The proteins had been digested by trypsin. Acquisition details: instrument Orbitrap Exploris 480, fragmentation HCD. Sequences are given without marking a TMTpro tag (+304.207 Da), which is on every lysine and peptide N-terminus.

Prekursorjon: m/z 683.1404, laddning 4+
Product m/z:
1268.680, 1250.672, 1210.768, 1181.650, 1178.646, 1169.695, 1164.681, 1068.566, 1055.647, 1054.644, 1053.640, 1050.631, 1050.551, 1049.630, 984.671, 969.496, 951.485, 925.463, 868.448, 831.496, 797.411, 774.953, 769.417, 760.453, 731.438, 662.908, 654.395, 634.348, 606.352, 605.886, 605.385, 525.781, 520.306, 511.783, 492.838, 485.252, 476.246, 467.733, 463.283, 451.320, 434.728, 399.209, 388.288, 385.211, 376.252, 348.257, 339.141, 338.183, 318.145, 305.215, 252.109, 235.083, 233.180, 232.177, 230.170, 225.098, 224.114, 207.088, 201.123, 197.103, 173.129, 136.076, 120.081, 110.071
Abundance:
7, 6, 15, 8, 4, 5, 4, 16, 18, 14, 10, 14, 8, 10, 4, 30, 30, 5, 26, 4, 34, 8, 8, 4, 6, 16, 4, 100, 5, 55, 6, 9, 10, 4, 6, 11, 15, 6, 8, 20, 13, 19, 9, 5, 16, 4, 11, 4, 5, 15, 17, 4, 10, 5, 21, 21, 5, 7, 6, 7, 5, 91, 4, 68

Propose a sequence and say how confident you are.
ASGNYATVISHNPETKK
Conf.: firm
Could also be: nothing close

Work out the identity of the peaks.
110.071 (imm(H)), 136.076 (imm(Y)), 173.129 (internal-TV-28), 197.103 (internal-SH-28), 201.123 (internal-TV), 207.088 (internal-SH-18), 224.114 (internal-HN-28), 225.098 (internal-SH), 252.109 (internal-HN), 305.215 (whole tag), 338.183 (internal-ISH), 339.141 (internal-SHN), 348.257 (a1), 376.252 (b1), 451.320 (y1), 463.283 (b2), 492.838 (y3(2+)), 520.306 (b3), 605.886 (y5(2+)), 606.352 (a4), 634.348 (b4), 654.395 (y6-17(2+)), 662.908 (y6(2+)), 731.438 (y7(2+)), 760.453 (internal-PETK), 769.417 (a5), 774.953 (y8(2+)), 797.411 (b5), 831.496 (y9(2+)), 868.448 (b6), 951.485 (b7-18), 969.496 (b7), 984.671 (y3), 1050.551 (b8-18), 1068.566 (b8), 1181.650 (b9), 1210.768 (y5), 1250.672 (b10-18), 1268.680 (b10)